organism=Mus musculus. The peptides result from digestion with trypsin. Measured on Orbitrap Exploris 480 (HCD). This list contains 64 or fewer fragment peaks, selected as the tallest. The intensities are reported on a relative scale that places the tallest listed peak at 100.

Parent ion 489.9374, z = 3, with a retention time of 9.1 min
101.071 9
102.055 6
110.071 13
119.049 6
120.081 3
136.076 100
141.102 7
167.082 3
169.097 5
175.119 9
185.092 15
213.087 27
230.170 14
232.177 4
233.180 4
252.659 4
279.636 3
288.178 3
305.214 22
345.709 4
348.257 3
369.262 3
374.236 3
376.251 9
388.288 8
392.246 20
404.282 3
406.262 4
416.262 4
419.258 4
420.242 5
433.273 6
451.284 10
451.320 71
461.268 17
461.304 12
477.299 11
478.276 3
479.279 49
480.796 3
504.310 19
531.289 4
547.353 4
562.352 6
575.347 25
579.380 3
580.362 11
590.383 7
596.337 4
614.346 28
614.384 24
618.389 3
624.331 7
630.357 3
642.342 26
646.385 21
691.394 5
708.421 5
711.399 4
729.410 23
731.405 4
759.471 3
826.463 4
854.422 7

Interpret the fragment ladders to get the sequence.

Given a precursor m/z of 489.9374 and a charge of 3+, the neutral mass equals 1466.790 Da.

y-ion series, C-terminus onward, starting at 19.018 (water plus a proton):
y1 451.320: +432.302 = K(+304.21)
y2 614.384: +163.064 = Y
y3 729.410: +115.026 = D
y4 826.463: +97.053 = P
Intact peptide (MH+) less the final y ion: 641.33 = a gap, left open

b series, N-terminal residue first, counted from a proton (1.007):
b1 392.246: +391.239 = S with the terminal +304.21
b2 479.279: +87.033 = S
b3 642.342: +163.063 = Y
b5 854.422: +212.080 = perhaps D + P (order unknown)
How far from the last b ion to MH+ minus water? 595.37 = perhaps K(+304.21) + Y (order unknown)

(+304.21)-SSYPDYK(+304.21), calculated mass 1466.790 Da, is the peptide that was matched.

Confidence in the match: 0.99
Matched peaks:
* 136.08 = imm. Y
* 185.09 = internal PD-CO
* 213.09 = internal PD
* 305.21 = tag ion
* 392.25 = b1
* 451.28 = a2
* 451.32 = y1
* 461.27 = b2-H2O
* 479.28 = b2
* 614.35 = a3
* 614.38 = y2
* 624.33 = b3-H2O
* 642.34 = b3
* 711.40 = y3-H2O
* 729.41 = y3
* 826.46 = y4
* 854.42 = b5